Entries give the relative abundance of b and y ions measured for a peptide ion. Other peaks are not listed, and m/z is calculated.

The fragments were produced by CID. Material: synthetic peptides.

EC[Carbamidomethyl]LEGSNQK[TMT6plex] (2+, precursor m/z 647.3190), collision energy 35
1. (762.431,100) y5
2. (376.276,61) y1
3. (618.377,48) y3
4. (504.334,40) y2
5. (891.473,37) y6
6. (502.782,30) y7 2+
7. (705.409,22) y4
8. (446.240,14) y6 2+
9. (1004.557,14) y7
10. (532.207,13) b4
11. (918.362,11) b8
12. (403.165,10) b3
13. (582.798,9) y8 2+
14. (290.081,8) b2
15. (589.229,6) b5
16. (676.261,4) b6
17. (790.304,4) b7
18. (353.208,1) y4 2+
19. (381.719,1) y5 2+

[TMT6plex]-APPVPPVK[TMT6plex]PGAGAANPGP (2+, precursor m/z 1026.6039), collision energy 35
1. (876.504,100) y17 2+
2. (892.035,81) b15 2+
3. (1458.827,35) y14
4. (594.381,23) b4
5. (969.072,22) b17 2+
6. (808.395,12) y10
7. (835.014,12) b14 2+
8. (1244.813,12) b8
9. (729.917,10) y14 2+
10. (1752.001,9) y17
11. (799.495,7) b13 2+
12. (940.562,5) b16 2+
13. (301.207,4) b1
14. (1165.653,4) y11
15. (887.555,3) b7
16. (398.260,2) b2
17. (735.466,2) b11 2+
18. (763.977,2) b12 2+
19. (827.978,2) y16 2+
20. (1361.774,2) y13
21. (1654.948,2) y16
22. (1783.063,2) b15
23. (671.437,1) b9 2+
24. (779.451,1) y15 2+
25. (1469.924,1) b11
26. (1669.020,1) b14

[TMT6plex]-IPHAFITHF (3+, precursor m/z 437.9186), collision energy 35
1. (289.187,100) b3 2+
2. (324.705,43) b4 2+
3. (735.382,31) y6
4. (664.345,30) y5
5. (343.254,28) b1
6. (573.835,28) b8 2+
7. (505.305,20) b7 2+
8. (517.277,18) y4
9. (577.366,17) b3
10. (398.239,16) b5 2+
11. (454.781,14) b6 2+
12. (166.086,12) y1
13. (368.195,11) y6 2+
14. (303.145,8) y2
15. (404.193,8) y3
16. (440.307,7) b2
17. (485.251,3) y8 2+
18. (648.403,2) b4
19. (908.556,2) b6
20. (1009.603,2) b7
21. (332.676,1) y5 2+

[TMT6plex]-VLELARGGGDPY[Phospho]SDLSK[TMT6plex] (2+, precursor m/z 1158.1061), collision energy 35
1. (1197.679,100) b10
2. (1118.533,75) y7
3. (576.392,10) y3
4. (1739.820,6) b14
5. (911.588,5) b6
6. (1082.652,4) b9
7. (463.308,2) y2
8. (571.365,2) b3
9. (684.449,2) b4
10. (755.486,2) b5
11. (968.609,2) b7
12. (993.990,2) y16 2+
13. (1021.480,2) y6
14. (1025.630,2) b8
15. (1404.625,2) y11
16. (376.276,1) y1
17. (778.451,1) y5
18. (1290.582,1) y9

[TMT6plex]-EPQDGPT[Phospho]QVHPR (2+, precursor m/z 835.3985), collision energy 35
1. (699.351,100) b4
2. (817.372,92) y6
3. (971.446,53) y8
4. (756.373,21) b5
5. (359.213,20) b1
6. (636.358,16) y5
7. (1311.584,11) y11
8. (409.231,8) y3
9. (607.769,8) y10 2+
10. (1398.625,8) b10
11. (914.424,7) y7
12. (1261.566,7) b9
13. (508.299,6) y4
14. (748.343,6) b11 2+
15. (272.172,5) y2
16. (1214.531,5) y10
17. (656.296,4) y11 2+
18. (584.324,3) b3
19. (486.227,2) y8 2+
20. (457.716,1) y7 2+
21. (1495.678,1) b11

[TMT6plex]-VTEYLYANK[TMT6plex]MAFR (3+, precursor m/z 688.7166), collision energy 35
1. (868.456,100) y12 2+
2. (836.463,51) b10 2+
3. (871.981,49) b11 2+
4. (753.410,47) y10 2+
5. (835.476,42) b5
6. (770.942,40) b9 2+
7. (945.515,37) b12 2+
8. (722.392,33) b4
9. (559.329,28) b3
10. (615.337,19) y8 2+
11. (329.239,16) b1
12. (671.879,16) y9 2+
13. (524.265,12) y4
14. (817.932,12) y11 2+
15. (1066.603,12) y7
16. (533.805,9) y7 2+
17. (998.540,9) b6
18. (1229.666,9) y8
19. (430.286,7) b2
20. (498.287,7) y6 2+
21. (995.566,7) y6
22. (393.224,5) y3
23. (881.523,5) y5
24. (1069.577,5) b7
25. (322.187,2) y2
26. (441.265,2) y5 2+
27. (1342.750,2) y9

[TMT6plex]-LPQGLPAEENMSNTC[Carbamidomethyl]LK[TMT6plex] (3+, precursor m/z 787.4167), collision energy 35
1. (738.471,100) b5
2. (376.276,60) y1
3. (489.360,50) y2
4. (649.390,40) y3
5. (750.438,30) y4
6. (951.513,30) y6
7. (343.254,20) b1
8. (541.780,20) y7 2+
9. (864.481,20) y5
10. (811.889,10) y12 2+
11. (1009.498,10) y16 2+

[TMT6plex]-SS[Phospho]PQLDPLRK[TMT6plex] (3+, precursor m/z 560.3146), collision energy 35
1. (371.760,100) y4 2+
2. (598.372,96) y8 2+
3. (937.423,20) b6
4. (376.276,10) y1
5. (484.201,9) b2
6. (429.274,5) y5 2+
7. (532.377,5) y2
8. (822.396,4) b5
9. (485.816,3) y6 2+
10. (857.541,3) y5
11. (652.334,2) b9 2+
12. (709.312,2) b4
13. (742.514,2) y4
14. (549.845,1) y7 2+

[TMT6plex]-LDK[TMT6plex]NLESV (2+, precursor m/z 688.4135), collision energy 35
1. (586.358,100) b6 2+
2. (629.874,33) b7 2+
3. (458.281,31) b2
4. (918.546,26) y6
5. (521.837,23) b5 2+
6. (465.295,16) b4 2+
7. (1033.573,8) y7
8. (343.254,4) b1
9. (929.582,1) b4
10. (1042.666,1) b5